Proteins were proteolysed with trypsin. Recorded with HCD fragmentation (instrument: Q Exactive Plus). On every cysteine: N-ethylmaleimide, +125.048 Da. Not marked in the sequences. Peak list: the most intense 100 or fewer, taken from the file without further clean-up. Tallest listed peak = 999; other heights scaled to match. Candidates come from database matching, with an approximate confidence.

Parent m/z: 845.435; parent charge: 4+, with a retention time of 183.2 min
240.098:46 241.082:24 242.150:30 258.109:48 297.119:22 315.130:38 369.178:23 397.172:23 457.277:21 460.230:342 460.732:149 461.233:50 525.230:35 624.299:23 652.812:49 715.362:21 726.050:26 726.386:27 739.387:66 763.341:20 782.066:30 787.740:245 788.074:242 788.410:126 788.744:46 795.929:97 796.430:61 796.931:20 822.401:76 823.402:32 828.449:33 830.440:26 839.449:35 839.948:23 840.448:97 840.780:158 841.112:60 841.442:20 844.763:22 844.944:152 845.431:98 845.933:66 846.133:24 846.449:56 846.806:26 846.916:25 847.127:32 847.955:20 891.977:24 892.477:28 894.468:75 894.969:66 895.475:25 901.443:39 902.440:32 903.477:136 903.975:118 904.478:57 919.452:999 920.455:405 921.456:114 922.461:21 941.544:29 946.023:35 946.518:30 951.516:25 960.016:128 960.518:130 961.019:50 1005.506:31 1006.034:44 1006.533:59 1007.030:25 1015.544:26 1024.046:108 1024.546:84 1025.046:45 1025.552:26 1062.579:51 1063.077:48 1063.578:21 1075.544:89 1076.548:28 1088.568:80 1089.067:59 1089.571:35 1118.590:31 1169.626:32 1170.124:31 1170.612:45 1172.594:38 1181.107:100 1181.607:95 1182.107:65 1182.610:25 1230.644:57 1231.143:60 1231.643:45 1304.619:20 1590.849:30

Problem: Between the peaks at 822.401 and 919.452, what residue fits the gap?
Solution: With a residue mass of 97.053, proline (P) matches the gap of 97.051.

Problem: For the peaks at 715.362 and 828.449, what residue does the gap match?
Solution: The gap equals 113.087 and corresponds to leucine or isoleucine (L/I), which has a residue mass of 113.084.

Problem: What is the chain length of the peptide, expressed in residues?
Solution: Residue count: 31.

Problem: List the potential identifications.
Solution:
* GASKIEEINLDVHAISQLQEQGVPPTNDTFK, high, 99%

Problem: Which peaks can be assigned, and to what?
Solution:
ion	m/z
y5	624.30
y7	822.40
y8	919.45
y8++	460.23
y10	1075.54
b5	457.28
b7	715.36
b8	828.45
b14++	739.39
b15	1590.85
b15++	795.93
b16++	839.45
b17++	903.48
b18++	960.02
b19++	1024.05
b20++	1088.57
b20+++	726.05
b22++	1181.11
b22+++	787.74
b23++	1230.64
y8-H2O	901.44
b16-H2O++	830.44
b17-H2O++	894.47
b22-NH3++	1172.59
precursor++++	845.43
internal QE-H2O	240.10
internal QL	242.15
internal QE	258.11
internal EQG-H2O	297.12
internal EQG	315.13
internal PPTND	525.23
y8++ isotope	460.73
y8++ 2nd isotope	461.23
b20+++ isotope	726.39
b22+++ isotope	788.07
b22+++ 2nd isotope	788.41
b22+++ 3rd isotope	788.74
b15++ isotope	796.43
b15++ 2nd isotope	796.93
y7 isotope	823.40
b16++ isotope	839.95
b17-H2O++ isotope	894.97
b17-H2O++ 2nd isotope	895.48
y8-H2O isotope	902.44
b17++ isotope	903.98
b17++ 2nd isotope	904.48
y8 isotope	920.46
y8 2nd isotope	921.46
y8 3rd isotope	922.46
b18++ isotope	960.52
b18++ 2nd isotope	961.02
b19++ isotope	1024.55
b19++ 2nd isotope	1025.05
b19++ 3rd isotope	1025.55
y10 isotope	1076.55
b20++ isotope	1089.07
b20++ 2nd isotope	1089.57
b22++ isotope	1181.61
b22++ 2nd isotope	1182.11
b22++ 3rd isotope	1182.61
b23++ isotope	1231.14
b23++ 2nd isotope	1231.64

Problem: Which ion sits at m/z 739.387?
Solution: Ion b14++ is the peak at m/z 739.387: the first 14 residues (GASKIEEINLDVHA), charge 2+.

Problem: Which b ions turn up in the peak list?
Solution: b5, b7, b8, b14, b15, b16, b17, b18, b19, b20, b22 and b23.

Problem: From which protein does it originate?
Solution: Alanine--tRNA ligase, cytoplasmic (AlaRS, Q9VLM8), residues 455 to 485; it is shared, with other genes numbering 1.

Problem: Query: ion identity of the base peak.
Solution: At m/z 919.452 the ion is y8, which denotes the last 8 residues (PPTNDTFK), charge 1+.